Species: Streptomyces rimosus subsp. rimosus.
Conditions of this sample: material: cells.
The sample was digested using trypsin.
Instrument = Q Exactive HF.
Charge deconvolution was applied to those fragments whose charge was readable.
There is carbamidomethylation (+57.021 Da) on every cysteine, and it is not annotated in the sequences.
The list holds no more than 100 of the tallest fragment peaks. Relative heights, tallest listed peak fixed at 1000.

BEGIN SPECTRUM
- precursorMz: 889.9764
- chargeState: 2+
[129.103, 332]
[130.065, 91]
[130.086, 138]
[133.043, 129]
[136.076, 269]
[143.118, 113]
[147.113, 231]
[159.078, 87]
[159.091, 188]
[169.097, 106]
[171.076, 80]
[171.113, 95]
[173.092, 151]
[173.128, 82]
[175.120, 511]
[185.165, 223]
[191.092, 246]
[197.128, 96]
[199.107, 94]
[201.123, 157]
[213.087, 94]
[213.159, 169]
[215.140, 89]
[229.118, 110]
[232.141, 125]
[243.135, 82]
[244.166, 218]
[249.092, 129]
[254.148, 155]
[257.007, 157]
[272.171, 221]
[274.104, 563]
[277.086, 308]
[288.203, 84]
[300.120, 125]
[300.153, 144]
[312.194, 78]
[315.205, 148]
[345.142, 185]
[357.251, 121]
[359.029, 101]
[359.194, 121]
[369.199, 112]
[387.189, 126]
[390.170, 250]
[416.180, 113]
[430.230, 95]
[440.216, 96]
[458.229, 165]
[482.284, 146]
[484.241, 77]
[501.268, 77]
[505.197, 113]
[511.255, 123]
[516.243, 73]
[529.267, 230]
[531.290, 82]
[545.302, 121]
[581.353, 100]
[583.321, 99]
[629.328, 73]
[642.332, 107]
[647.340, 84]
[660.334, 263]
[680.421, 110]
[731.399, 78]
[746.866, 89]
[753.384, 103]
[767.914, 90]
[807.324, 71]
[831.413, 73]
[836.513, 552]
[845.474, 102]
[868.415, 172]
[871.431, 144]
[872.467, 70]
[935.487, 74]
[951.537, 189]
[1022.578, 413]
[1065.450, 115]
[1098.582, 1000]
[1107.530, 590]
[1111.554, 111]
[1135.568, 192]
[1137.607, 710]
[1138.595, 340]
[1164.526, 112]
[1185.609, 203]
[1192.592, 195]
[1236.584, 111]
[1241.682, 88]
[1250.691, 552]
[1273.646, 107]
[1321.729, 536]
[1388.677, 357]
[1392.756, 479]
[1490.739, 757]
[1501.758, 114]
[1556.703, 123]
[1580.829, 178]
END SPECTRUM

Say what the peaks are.
159.078  b2
175.120  y1
232.141  y2
274.104  b3
359.194  a4
369.199  y3
387.189  b4
430.230  a5
440.216  b5-H2O
458.229  b5
482.284  y4
501.268  a6
511.255  b6-H2O
529.267  b6
581.353  y5
680.421  y6
836.513  y8
951.537  y9
1022.578  y10
1137.607  y11
1250.691  y12
1321.729  y13
1392.756  y14

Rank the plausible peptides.
TGDIAAIDADGVVVLHGR
Probability correct: 0.99